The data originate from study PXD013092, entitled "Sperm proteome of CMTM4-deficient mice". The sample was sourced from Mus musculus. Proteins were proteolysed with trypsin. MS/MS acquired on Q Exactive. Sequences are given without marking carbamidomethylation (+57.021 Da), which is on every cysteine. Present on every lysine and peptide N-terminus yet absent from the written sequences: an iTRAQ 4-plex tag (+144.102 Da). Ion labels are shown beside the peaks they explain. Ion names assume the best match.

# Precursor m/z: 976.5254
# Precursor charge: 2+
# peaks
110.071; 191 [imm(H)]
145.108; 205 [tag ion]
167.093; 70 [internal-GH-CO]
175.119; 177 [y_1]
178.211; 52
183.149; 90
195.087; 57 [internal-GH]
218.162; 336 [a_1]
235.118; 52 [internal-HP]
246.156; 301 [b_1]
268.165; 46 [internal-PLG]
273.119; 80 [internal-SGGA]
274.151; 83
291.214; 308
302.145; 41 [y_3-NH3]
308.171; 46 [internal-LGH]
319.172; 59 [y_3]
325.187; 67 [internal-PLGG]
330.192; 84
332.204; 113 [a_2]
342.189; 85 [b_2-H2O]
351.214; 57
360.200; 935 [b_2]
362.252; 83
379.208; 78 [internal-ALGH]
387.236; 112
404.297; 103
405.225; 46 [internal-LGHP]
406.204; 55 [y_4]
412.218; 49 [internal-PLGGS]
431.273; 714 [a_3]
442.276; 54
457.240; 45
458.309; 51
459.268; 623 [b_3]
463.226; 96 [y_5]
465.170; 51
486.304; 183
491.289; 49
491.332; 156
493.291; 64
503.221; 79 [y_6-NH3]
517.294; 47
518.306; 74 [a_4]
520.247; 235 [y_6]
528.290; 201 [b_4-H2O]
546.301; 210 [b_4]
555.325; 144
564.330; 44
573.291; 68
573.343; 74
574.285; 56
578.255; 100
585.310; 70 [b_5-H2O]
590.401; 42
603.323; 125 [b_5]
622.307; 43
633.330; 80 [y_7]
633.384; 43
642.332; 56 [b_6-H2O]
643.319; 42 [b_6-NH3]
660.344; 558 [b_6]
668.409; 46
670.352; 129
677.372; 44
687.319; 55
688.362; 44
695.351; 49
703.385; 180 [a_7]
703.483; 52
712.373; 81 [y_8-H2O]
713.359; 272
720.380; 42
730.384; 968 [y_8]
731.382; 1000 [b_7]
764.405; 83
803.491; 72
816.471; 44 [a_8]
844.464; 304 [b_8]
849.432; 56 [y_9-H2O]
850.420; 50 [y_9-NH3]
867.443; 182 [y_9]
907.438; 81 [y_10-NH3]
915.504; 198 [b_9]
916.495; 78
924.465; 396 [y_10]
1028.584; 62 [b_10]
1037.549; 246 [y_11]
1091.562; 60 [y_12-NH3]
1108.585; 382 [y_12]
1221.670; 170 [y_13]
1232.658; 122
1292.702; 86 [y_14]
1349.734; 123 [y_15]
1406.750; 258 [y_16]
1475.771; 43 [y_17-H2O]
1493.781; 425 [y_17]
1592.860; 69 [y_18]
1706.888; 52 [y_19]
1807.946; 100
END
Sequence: TNVSGGAIALGHPLGGSGSR
Match confidence: confident
Alternative assignments: none in contention
Elemental formula: C79[13C]3H138N27[15N]O27 | Precursor mass error: +0.3 ppm | Explained intensity: 77% | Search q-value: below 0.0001 | Source protein: 3-ketoacyl-CoA thiolase, mitochondrial (Acaa2, Q8BWT1) | Species: Mus musculus | Neutral mass: 1951.036 Da